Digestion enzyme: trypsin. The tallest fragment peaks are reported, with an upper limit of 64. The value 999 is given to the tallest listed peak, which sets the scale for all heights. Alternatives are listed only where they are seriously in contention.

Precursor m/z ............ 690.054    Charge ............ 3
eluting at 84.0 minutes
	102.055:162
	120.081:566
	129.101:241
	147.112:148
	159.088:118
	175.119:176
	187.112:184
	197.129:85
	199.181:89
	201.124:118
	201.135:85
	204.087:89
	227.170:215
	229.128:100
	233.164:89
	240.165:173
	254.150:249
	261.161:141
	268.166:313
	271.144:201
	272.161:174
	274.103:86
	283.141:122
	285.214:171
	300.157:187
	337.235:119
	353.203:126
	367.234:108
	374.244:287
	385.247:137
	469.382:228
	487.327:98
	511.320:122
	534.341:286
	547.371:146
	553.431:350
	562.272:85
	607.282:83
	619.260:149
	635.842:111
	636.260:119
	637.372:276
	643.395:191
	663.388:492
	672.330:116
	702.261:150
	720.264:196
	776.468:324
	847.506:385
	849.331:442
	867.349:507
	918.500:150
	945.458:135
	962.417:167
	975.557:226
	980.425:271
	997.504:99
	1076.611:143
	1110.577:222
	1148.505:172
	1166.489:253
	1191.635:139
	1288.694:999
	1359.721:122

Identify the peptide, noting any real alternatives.
GLTLLGGPAPN(deam)TGAALEFVLR
Estimated confidence: confident, 99%

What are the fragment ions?
imm(E) 102.055; imm(F) 120.081; y1 175.119; b3-H2O 254.150; b3 272.161; int(N(deam)TG) 274.103; int(GGPA) 283.141; b4-H2O 367.234; b4 385.247; y4 534.341; y12-H2O 2+ 635.842; y5 663.388; y6 776.468; y7 847.506; y9 975.557; y10 1076.611; y11 1191.635; y12 1288.694; y13 1359.721

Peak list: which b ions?
b3 and b4.

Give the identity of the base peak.
m/z: 1288.694 | Ion: y12 | Description: the last 12 residues (PNTGAALEFVLR), charge 1+

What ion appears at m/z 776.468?
Ion y6 is the peak at m/z 776.468: the last 6 residues (LEFVLR), charge 1+.